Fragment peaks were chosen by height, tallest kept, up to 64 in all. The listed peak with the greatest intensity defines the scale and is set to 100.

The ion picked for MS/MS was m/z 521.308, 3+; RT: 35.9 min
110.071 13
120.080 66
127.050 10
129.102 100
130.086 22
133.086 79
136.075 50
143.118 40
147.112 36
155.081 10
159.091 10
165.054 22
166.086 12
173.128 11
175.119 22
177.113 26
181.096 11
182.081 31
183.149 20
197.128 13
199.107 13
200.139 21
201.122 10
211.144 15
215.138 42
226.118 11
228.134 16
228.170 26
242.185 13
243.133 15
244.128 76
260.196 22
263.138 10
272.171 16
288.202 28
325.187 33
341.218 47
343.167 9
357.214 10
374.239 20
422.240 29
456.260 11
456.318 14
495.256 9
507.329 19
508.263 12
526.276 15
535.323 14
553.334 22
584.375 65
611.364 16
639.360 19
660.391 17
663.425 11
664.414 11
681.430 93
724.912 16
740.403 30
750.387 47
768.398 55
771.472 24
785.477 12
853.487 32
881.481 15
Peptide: IEGRPGASLPPLNLK
Estimated probability: 99%
Elemental formula: C70H120N20O20
Theoretical neutral mass: 1560.8988 Da
Neutral mass: 1560.902 Da
Order not fixed by the main ion series: G3-R4, P5-S8, P11-L12
Fragment ions:
y1-18	129.102
y6	681.430
y5	584.375
b8	768.398
b8-18	750.387
y6(2+)	341.218
a2	215.138
y1	147.112
internal-PLN	325.187
a9	853.487
a8	740.403
internal-PPLN	422.240
y2	260.196
y1-17	130.086
y3	374.239
y13(2+)	660.391
y14(2+)	724.912
b2	243.133
b9	881.481
internal-PPLNL	535.323
y2-18	242.185
internal-PGA	226.118
b4	456.260
y3-17	357.214

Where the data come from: Recorded for this sample: genotype: wild type. Proteins were proteolysed with trypsin. Fragmented using HCD.